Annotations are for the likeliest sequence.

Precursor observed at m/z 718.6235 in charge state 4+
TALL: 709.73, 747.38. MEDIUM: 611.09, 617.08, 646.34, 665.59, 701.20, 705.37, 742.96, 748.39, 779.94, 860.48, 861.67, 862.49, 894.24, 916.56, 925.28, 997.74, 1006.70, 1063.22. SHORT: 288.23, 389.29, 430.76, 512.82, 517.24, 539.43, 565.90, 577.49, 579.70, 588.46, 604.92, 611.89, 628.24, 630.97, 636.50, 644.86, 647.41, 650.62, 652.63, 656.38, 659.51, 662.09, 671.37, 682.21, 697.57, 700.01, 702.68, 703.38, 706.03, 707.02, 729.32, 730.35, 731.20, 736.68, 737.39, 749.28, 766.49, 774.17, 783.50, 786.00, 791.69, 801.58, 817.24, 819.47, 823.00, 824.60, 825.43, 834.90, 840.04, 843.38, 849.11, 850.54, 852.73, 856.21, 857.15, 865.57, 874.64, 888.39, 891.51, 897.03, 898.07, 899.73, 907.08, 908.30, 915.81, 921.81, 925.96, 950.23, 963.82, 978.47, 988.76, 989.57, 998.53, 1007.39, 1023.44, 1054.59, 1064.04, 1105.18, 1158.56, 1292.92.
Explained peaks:
288.23,y2 +LR
389.29,y3 +T
517.24,y4 +Q
646.34,y5 +E
747.38,y6 +T
860.48,y7 +I
1023.44,y8 +Y
849.11,y14^2
588.46,b10^2
644.86,b11^2 +L
709.73,b12^2 +E
766.49,b13^2 +N
817.24,b14^2 +T
874.64,b15^2 +D
925.28,b16^2 +T
1006.70,b17^2 +Y
1063.22,b18^2 +I
729.32,y6-H2O
783.50,y13-H2O^2
1158.56,b10-NH3
997.74,b17-H2O^2
647.41,y5+i
748.39,y6+i
Top hit: QNILLHLDEVLENTDTYITEQTLR
Confidence in the match: 99%
Next best: none in contention
Formula: C125H203N33O44 | Mass error: -0.4 ppm | Bonds covered: 13 of 23

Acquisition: The biological material was derived from Magallana gigas. Sample conditions: material: gill mitochondria; extract: phosphoprotein-enriched mitochondrial proteins. Proteins were digested with trypsin. Low-resolution MS/MS; allow 0.5 m/z on fragment masses.